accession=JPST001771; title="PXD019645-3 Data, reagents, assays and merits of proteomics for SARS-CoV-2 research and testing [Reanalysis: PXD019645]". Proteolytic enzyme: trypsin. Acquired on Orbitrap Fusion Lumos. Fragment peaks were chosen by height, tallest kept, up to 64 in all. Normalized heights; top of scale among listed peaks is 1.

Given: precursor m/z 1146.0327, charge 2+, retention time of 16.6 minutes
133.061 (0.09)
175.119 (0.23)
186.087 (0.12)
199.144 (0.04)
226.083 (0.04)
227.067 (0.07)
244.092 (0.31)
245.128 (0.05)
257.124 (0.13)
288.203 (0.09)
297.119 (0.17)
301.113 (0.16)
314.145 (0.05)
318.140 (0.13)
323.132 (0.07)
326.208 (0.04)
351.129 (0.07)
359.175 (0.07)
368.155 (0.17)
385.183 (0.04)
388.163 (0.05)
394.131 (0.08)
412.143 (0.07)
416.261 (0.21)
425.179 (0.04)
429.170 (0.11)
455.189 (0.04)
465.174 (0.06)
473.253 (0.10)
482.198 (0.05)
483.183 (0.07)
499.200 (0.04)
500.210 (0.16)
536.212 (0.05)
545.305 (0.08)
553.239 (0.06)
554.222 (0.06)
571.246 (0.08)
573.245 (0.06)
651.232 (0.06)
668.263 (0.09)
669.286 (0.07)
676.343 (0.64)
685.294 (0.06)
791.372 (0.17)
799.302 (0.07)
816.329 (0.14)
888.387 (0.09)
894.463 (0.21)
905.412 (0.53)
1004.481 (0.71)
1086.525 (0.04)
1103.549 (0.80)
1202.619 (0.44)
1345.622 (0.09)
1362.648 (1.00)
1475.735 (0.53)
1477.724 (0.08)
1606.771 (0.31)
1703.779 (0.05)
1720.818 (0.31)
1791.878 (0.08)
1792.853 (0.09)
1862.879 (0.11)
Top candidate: DQGQAANMLC(cam)VVVNDMEQLR
Match confidence: 99%
Intensity explained: 82%
Backbone bonds with an ion: 18 of 19
Precursor neutral mass: 2290.051 Da
Assigned peaks:
y(11) 1362.648
y(9) 1103.549
y(8) 1004.481
y(5) 676.343
y(7) 905.412
y(12) 1475.735
y(10) 1202.619
y(13) 1606.771
y(14) 1720.818
b(2) 244.092
y(1) 175.119
y(3) 416.261
y(6) 791.372
b(3) 301.113
b(5) 500.210
b(8) 816.329
internal-GQA 257.124
internal-QG 186.087
y(16) 1862.879
b(4) 429.170
b(7)-NH3 668.263
y(7)-NH3 888.387
y(2) 288.203
y(11)-NH3 1345.622
y(4) 545.305
b(6) 571.246
internal-NML 359.175
b(5)-NH3 483.183
b(8)-NH3 799.302
b(4)-NH3 412.143
b(2)-NH3 227.067
b(6)-NH3 554.222
b(7) 685.294
b(6)-H2O 553.239
internal-QGQ 314.145
internal-AANM 388.163
b(5)-H2O 482.198
y(14)-NH3 1703.779
internal-QGQA 385.183
y(9)-NH3 1086.525
b(2)-H2O 226.083
internal-VV 199.144